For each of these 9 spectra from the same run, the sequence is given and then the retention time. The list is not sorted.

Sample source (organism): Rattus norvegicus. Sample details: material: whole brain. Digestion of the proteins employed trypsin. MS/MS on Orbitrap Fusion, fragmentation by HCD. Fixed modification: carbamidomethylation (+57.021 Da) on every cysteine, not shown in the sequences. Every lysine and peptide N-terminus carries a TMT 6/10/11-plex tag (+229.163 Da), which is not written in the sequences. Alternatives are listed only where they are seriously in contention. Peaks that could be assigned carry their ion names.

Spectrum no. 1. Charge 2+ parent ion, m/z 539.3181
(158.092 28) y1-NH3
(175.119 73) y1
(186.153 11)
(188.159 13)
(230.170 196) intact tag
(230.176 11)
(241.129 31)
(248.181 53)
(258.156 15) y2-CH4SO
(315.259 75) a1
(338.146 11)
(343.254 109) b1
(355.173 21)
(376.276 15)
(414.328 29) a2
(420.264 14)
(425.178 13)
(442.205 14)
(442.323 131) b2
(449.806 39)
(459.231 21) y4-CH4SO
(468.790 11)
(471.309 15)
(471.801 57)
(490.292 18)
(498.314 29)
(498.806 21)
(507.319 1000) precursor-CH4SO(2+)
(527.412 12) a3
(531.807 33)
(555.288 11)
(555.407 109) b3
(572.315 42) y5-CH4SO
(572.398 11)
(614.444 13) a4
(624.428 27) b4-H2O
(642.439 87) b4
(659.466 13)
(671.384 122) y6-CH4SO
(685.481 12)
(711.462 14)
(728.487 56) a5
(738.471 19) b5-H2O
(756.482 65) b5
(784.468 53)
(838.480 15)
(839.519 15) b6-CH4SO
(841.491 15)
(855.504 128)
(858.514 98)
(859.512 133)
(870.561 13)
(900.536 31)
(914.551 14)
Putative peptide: IVLSNM[+15.9949]R
Confidence: near certain
Other possibilities: -
RT: 20.7 min

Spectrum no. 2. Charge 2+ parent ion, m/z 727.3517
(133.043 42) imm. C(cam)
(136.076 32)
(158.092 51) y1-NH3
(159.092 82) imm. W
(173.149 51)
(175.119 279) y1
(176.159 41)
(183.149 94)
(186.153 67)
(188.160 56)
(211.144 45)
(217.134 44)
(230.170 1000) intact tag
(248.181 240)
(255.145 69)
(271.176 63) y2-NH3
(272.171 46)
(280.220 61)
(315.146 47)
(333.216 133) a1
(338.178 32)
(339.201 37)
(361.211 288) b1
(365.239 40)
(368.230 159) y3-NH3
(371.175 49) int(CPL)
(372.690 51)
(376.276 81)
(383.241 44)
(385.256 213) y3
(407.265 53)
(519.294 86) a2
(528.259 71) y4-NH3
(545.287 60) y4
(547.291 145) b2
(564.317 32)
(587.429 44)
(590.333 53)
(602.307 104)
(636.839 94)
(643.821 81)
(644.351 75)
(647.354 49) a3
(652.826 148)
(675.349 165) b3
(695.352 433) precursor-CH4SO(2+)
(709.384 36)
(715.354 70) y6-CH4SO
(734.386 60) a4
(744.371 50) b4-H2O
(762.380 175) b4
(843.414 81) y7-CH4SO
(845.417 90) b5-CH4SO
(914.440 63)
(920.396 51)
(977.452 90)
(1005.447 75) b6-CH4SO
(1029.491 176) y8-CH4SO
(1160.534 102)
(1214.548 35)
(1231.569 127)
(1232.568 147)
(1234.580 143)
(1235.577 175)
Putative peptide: MWQSM[+15.9949]CPLR
Confidence: near certain
Other possibilities: -
RT: 30.0 min

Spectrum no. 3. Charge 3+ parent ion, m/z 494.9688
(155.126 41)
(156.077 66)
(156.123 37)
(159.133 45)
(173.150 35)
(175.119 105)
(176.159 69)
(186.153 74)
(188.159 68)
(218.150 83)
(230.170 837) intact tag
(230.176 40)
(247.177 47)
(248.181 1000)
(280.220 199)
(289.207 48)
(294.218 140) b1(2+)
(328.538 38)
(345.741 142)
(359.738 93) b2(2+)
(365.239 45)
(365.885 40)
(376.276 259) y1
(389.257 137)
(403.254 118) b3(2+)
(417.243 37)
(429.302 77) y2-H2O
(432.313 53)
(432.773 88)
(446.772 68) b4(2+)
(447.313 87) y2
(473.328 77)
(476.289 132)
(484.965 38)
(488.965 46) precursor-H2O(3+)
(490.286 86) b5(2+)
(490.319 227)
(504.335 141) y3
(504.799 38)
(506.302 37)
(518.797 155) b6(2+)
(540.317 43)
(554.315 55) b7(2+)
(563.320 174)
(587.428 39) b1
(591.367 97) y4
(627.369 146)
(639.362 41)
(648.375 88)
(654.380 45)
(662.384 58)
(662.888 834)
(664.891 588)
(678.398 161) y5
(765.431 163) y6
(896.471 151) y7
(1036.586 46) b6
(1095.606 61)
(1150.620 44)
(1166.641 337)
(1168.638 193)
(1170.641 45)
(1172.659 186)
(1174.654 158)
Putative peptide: KMSSSGAK
Confidence: near certain
Other possibilities: -
RT: 12.3 min

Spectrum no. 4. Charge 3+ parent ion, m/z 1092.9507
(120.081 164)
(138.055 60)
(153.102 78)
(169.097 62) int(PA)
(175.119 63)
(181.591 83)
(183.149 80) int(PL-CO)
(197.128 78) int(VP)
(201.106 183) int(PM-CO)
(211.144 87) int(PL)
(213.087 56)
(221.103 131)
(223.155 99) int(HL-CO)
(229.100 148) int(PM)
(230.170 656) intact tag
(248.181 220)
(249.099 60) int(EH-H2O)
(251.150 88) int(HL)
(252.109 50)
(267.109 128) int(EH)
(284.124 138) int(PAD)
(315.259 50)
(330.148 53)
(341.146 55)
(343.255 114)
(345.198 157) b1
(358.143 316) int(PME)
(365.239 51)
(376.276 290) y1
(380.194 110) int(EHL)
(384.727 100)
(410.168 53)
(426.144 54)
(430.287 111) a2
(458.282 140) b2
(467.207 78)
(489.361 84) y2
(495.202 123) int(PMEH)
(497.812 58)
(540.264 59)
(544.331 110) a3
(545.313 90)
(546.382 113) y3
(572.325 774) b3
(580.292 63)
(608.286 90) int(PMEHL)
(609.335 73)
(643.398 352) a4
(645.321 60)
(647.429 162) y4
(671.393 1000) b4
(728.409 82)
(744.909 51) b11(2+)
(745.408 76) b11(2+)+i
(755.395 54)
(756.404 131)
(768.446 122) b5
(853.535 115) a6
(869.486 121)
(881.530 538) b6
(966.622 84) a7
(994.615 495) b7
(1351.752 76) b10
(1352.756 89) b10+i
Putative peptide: DINVPLLPMEHLIVPADTSMTLTGLK
Confidence: near certain
Other possibilities: -
RT: 63.4 min

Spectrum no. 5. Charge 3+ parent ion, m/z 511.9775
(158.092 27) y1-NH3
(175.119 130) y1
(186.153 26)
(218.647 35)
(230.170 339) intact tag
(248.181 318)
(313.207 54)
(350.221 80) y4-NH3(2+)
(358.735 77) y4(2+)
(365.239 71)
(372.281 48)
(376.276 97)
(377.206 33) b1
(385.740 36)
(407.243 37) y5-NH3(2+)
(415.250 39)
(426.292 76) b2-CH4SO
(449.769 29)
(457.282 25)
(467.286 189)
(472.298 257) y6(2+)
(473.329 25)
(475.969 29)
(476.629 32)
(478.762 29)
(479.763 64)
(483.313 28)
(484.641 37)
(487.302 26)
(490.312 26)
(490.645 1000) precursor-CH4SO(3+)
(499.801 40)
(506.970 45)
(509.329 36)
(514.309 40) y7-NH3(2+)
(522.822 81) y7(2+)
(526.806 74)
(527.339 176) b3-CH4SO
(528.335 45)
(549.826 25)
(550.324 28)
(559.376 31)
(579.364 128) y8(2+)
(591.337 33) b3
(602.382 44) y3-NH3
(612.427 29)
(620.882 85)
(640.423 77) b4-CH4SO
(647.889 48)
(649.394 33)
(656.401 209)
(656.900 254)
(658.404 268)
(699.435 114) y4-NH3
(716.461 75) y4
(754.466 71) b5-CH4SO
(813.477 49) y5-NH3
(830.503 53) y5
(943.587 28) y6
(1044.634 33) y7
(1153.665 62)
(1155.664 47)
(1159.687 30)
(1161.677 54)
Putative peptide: M[+15.9949]LTINPSKR
Confidence: near certain
Other possibilities: -
RT: 21.0 min

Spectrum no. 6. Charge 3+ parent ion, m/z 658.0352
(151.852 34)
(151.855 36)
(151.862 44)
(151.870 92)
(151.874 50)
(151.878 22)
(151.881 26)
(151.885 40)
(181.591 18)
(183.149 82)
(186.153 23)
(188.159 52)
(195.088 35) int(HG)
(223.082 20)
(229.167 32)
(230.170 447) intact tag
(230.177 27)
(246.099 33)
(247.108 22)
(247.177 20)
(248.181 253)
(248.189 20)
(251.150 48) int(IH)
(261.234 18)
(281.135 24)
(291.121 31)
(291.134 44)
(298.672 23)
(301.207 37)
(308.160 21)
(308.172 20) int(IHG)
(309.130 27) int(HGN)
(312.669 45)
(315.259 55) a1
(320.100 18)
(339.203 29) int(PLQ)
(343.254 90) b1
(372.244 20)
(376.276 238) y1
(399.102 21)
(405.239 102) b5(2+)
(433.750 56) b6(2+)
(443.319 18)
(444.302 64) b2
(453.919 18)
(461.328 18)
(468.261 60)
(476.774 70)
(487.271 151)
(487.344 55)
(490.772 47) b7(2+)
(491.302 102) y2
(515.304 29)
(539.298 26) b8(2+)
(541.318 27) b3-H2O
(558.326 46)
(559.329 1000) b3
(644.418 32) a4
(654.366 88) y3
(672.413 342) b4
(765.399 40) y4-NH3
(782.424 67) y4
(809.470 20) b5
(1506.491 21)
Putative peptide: LTDIHGNPLQYDK
Confidence: near certain
Other possibilities: -
RT: 35.4 min

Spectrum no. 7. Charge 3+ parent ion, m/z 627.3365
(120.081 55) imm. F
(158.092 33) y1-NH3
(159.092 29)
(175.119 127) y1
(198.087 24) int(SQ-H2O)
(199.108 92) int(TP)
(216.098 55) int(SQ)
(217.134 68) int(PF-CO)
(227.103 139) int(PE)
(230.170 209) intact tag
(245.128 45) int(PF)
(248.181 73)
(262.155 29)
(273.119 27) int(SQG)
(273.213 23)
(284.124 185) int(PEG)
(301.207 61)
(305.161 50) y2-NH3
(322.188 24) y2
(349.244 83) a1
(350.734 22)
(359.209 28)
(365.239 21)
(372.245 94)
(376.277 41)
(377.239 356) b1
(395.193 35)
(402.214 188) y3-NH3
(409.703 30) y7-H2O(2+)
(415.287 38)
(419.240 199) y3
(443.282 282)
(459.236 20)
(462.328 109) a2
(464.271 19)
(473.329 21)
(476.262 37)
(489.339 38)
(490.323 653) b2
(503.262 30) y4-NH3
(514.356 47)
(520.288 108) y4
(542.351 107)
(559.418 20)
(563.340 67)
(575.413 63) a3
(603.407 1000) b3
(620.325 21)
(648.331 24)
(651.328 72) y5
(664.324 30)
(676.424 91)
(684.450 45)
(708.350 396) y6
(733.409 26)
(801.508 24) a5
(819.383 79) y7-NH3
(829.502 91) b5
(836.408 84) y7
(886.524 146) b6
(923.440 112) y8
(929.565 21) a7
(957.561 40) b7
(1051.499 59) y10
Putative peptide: FILPEGASQGMTPFR
Confidence: near certain
Other possibilities: -
RT: 50.5 min

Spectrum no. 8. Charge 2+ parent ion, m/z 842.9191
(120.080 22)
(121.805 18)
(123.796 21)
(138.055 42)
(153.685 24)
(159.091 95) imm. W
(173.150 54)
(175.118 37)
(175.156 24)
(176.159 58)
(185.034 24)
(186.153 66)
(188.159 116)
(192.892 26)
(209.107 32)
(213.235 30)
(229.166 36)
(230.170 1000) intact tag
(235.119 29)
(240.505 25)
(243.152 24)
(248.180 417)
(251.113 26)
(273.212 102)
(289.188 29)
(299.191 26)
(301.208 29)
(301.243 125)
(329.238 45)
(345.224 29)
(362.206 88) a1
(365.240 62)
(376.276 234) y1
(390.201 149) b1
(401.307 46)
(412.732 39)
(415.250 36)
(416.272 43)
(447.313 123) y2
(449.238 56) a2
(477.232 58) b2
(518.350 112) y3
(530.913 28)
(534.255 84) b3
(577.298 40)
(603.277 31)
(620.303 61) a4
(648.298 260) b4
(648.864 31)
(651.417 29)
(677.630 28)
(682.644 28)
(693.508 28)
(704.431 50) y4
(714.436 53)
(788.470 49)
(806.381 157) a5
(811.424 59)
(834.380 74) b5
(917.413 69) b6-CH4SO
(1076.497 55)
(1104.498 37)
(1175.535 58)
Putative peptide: CSGNWM[+15.9949]WAAK
Confidence: near certain
Other possibilities: -
RT: 33.9 min

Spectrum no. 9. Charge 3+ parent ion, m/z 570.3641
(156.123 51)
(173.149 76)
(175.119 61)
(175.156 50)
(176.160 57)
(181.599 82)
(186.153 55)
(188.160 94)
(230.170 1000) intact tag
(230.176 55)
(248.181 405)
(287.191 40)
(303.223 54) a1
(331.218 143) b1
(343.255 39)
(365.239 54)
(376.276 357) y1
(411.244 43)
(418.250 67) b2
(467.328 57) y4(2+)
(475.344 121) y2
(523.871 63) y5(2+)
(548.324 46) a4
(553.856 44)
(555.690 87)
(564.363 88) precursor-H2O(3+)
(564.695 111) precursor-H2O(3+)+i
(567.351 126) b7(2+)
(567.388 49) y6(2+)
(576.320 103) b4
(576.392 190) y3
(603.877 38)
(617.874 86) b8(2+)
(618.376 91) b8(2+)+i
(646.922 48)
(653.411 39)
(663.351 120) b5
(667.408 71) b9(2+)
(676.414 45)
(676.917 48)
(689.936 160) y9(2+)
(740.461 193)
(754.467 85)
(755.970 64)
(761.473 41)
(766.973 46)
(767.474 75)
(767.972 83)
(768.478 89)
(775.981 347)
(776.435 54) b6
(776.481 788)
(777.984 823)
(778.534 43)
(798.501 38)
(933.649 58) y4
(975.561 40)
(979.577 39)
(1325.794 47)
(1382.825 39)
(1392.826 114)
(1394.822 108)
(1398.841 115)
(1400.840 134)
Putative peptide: TSGTSIKTVK
Confidence: near certain
Other possibilities: -
RT: 19.6 min